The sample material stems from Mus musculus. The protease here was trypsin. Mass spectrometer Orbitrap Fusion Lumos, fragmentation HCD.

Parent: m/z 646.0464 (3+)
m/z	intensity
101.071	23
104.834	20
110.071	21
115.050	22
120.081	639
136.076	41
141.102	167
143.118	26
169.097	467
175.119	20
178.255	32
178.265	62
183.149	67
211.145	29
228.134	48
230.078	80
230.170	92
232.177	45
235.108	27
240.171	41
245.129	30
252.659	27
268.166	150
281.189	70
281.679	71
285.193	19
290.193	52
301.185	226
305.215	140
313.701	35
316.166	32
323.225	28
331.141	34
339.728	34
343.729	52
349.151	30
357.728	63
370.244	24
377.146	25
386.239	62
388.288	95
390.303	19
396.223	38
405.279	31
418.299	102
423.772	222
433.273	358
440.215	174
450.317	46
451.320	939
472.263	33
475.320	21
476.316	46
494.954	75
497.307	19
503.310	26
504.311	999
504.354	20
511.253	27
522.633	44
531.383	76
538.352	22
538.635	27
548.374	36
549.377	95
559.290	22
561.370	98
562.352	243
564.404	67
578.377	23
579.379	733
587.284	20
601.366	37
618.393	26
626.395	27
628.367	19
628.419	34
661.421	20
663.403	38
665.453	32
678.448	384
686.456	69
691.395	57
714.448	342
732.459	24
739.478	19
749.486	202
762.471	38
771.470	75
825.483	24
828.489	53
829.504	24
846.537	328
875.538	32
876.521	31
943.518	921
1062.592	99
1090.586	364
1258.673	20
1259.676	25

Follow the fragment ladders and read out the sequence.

With m/z 646.0464 and charge 3+, the precursor has a neutral mass of 1935.117 Da.

Reading the y ions from the C-terminus, with water plus a proton (19.018) as the start:
y1 451.320: +432.302 = K(+304.21)
y2 579.379: +128.059 = Q
y3 678.448: +99.069 = V
y4 749.486: +71.038 = A
y5 846.537: +97.051 = P
Last y ion to MH+: 1089.59 = residues not identified by this step

Series: b; read from: N-terminus; start: a proton (1.007):
b1 433.273: +432.266 = Q with the terminal +304.21
b2 504.311: +71.038 = A
b3 601.366: +97.055 = P
b4 714.448: +113.082 = L/I
b5 771.470: +57.022 = G
b6 828.489: +57.019 = G
b7 943.518: +115.029 = D
b8 1090.586: +147.068 = F
b10 1258.673: +168.087 = a gap that fits A + P (order open)
Final b -> MH+ less water: 659.44 = residues not identified by this step

The peptide [TMTpro]-QAPIGGDFPAVQK[TMTpro] is the match, with a theoretical mass of 1935.107 Da. These steps cannot tell L from I.

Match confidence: confident
Peak identities:
101.071 imm(Q)
115.050 int. GG
120.081 imm(F)
141.102 int. AP-CO
169.097 int. AP
183.149 int. PI-CO
211.145 int. PI
228.134 int. VQ
230.078 int. GGD
245.129 int. FP
268.166 int. PIG
281.679 y2-NH3++
290.193 y2++
305.215 cleaved tag
316.166 int. FPA
339.728 y3++
377.146 int. GGDF
396.223 int. PAVQ
405.279 a1
423.772 y5++
433.273 b1
440.215 int. PIGGD
451.320 y1
476.316 a2
497.307 y6++
504.311 b2
561.370 y2-H2O
562.352 y2-NH3
579.379 y2
587.284 int. PIGGDF
601.366 b3
661.421 y3-NH3
678.448 y3
686.456 a4
714.448 b4
732.459 y4-NH3
749.486 y4
771.470 b5
828.489 b6
829.504 y5-NH3
846.537 y5
943.518 b7
1062.592 a8
1090.586 b8
1258.673 b10
1259.676 b10 isotope